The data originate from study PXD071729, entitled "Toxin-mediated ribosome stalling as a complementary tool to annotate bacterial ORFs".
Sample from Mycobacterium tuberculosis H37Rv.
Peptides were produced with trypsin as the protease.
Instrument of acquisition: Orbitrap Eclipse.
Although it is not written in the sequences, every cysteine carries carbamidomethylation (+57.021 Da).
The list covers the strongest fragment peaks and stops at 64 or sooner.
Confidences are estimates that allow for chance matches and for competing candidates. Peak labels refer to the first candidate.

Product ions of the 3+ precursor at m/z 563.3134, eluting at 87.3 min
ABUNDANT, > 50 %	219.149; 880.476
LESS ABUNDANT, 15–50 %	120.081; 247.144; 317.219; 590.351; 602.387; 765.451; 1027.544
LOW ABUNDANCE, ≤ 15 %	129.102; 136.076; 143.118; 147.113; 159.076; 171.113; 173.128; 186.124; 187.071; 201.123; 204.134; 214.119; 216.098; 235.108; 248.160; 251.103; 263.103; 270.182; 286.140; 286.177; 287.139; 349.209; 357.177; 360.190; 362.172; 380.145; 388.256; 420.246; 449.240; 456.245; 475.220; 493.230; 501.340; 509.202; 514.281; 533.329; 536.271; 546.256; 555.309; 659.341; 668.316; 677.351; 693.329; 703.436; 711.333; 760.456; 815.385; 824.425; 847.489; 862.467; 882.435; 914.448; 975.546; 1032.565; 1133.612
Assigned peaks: y1-H2O (129.102), y1 (147.113), a2 (159.076), b2 (187.071), int. TGG (216.098), y2 (248.160), int. VAV (270.182), b3 (286.140), int. LAT (286.177), y3 (349.209), b4 (357.177), y4 (420.246), b5 (456.245), y5 (533.329), b6 (555.309), y6 (590.351), y7 (703.436), y8 (760.456), y9 (847.489), y11 (975.546), y12 (1032.565), y13 (1133.612)
Peptide call: DAVAVVTGGASGLGLATTK
How sure: confident, 99%
Bond coverage: 16 of 18 | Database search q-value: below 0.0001 | Source protein: Uncharacterized oxidoreductase Rv1144 (Rv1144, P9WGQ7) | Species: Mycobacterium tuberculosis | Residues whose order the peaks leave open: D1-A2, G9-A10
Likely interfering peptide: VFDYTLAIGK/2 at m/z 563.81, with y2 (204.134), b2 (247.144), y3 (317.219), b3 (362.172), y4 (388.256), y5 (501.340), y6 (602.387), y7 (765.451), y8 (880.476), y9 (1027.544)